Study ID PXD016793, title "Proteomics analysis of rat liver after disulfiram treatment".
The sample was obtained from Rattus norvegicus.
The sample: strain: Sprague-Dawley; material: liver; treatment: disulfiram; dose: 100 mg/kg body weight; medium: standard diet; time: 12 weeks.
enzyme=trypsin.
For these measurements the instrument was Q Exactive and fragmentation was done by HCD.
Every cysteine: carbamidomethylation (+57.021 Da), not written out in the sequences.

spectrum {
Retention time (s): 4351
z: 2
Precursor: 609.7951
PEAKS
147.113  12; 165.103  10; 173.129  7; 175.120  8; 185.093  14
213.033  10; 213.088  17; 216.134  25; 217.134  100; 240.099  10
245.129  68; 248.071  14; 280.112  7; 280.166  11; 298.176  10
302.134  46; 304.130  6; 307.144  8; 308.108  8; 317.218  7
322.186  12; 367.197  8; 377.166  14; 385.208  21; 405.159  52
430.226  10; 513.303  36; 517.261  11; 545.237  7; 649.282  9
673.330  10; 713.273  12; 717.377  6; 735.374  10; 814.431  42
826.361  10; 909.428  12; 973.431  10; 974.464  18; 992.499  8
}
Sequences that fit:
1) PFCPSLSKPDA - confident, 99%
Modified residues: only the fixed ones
Theoretical neutral mass: 1217.5751 Da
Precursor error: +0.5 ppm
Bond coverage: 6 of 10
Protein: S-methylmethionine--homocysteine S-methyltransferase BHMT2 (Bhmt2, Q68FT5)
Location: 353-363
Neutral mass: 1217.576 Da
Annotated peaks:
185.093: int. PS
213.088: int. PD
216.134: int. SK
217.134: a2
245.129: b2
280.112: int. FC-CO
280.166: int. PSL-H2O
298.176: int. PSL
302.134: y3
308.108: int. FC
377.166: a3
385.208: int. PSLS
405.159: b3
430.226: y4
513.303: int. PSLSK
517.261: y5
717.377: y7
814.431: y8
974.464: y9